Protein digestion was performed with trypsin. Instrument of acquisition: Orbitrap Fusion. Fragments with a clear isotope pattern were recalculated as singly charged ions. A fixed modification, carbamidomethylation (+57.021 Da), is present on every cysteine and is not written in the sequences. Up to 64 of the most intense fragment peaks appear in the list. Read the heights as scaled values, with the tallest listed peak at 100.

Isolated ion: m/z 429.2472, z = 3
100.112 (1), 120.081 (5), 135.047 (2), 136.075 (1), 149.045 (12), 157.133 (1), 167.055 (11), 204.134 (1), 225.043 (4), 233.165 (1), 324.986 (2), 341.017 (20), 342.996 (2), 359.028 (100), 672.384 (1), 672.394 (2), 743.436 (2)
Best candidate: FLAVTHGVSAVGK [tentative]
Precursor neutral mass: 1284.720 Da
Fragment annotation: 120.081 imm. F | 204.134 y2 | 233.165 a2